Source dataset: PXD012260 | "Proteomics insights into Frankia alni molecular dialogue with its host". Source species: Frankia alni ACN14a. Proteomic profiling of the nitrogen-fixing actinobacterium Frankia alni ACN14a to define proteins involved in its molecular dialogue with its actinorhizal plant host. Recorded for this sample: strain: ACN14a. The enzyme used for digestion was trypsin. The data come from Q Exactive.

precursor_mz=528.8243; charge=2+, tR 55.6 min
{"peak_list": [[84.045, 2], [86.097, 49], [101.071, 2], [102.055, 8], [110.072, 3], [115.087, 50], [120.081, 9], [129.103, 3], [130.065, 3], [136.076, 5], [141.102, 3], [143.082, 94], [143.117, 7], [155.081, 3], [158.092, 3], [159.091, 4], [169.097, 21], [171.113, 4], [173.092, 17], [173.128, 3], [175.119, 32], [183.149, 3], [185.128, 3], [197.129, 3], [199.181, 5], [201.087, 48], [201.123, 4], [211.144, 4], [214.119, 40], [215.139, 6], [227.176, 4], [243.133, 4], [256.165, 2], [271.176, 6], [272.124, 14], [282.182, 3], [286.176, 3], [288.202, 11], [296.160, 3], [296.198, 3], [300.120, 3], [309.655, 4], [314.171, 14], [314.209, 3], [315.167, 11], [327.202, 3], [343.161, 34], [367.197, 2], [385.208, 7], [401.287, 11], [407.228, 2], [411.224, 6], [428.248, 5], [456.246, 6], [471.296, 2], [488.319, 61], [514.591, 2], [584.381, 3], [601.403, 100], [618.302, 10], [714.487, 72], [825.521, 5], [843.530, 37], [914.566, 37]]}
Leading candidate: AAAEILSLLR
Match probability: 0.99
PTMs: none
Molecular formula: C47H85N13O14
Precursor error: +0.1 ppm
Taxon: Frankia alni
Residues the ladder does not order: none
Fragment ions: 84.05 is imm E-18, 86.10 is imm L/I, 102.06 is imm E, 115.09 is a2, 143.08 is b2, 158.09 is y1-17, 173.09 is internal AE-28, 173.13 is internal LS-28, 175.12 is y1, 199.18 is internal IL-28, 201.09 is internal AE, 201.12 is internal LS, 214.12 is b3, 215.14 is internal EI-28, 227.18 is internal IL, 243.13 is internal EI, 271.18 is y2-17, 272.12 is internal AAE, 288.20 is y2, 296.16 is internal AEI-18, 296.20 is internal ILS-18, 314.17 is internal AEI, 314.21 is internal ILS, 315.17 is a4, 343.16 is b4, 385.21 is internal AAEI, 401.29 is y3, 428.25 is a5, 456.25 is b5, 471.30 is y4-17, 488.32 is y4, 584.38 is y5-17, 601.40 is y5, 714.49 is y6, 825.52 is y7-18, 843.53 is y7, 914.57 is y8